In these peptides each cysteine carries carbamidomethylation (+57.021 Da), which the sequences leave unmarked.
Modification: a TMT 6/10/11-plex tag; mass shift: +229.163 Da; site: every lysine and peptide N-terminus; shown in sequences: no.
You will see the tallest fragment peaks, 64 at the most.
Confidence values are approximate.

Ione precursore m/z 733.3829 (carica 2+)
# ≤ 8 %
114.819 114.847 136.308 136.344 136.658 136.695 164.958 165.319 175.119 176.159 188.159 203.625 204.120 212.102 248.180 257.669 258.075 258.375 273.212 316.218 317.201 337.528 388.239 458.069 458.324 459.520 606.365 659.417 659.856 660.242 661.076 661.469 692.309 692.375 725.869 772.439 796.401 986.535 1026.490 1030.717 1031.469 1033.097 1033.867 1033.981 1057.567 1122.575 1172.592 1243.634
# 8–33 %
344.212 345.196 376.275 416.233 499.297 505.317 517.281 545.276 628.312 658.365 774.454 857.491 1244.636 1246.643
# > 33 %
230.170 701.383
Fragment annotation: 376.275: y1 +K | 505.317: y2 +E | 606.365: y3 +T | 774.454: y5 +PA | 345.196: b1 +D | 416.233: b2 +A | 545.276: b3 +E | 692.309: b4 +M(ox) | 857.491: y6-CH4SO | 986.535: y7-CH4SO | 1057.567: y8-CH4SO | 628.312: b4-CH4SO | 796.401: b6-CH4SO | 1026.490: b8-CH4SO | 317.201: a1 | 388.239: a2 | 517.281: a3 | 701.383: precursor-CH4SO^2 | 230.170: tag ion
Best match: DAEM(ox)PATEK (0.99)
Molecular formula: C56[13C]8H106N12[15N]2O22S | Theoretical neutral mass: 1464.7536 Da | Precursor mass error: -1.6 ppm | Explained intensity: 60% | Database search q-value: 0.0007 | Protein: Filamin-A (Flna, Q8BTM8) | Location: 25-33 | Protein's organism: Mus musculus | Precursor neutral mass: 1464.751 Da | Order taken from the database: P5-A6

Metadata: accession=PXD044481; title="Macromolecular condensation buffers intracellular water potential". Sample from Mus musculus. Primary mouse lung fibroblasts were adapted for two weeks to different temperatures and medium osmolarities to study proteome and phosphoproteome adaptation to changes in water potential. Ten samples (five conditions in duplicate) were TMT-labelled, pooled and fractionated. Sample conditions: material: primary lung fibroblasts; tmt channels: control, hypoosmotic, hyperosmotic, low temperature, high temperature (duplicates) mixed in one run. Digestion protease: trypsin. The peptide ions were fragmented by HCD; the mass spectrometer was Q Exactive.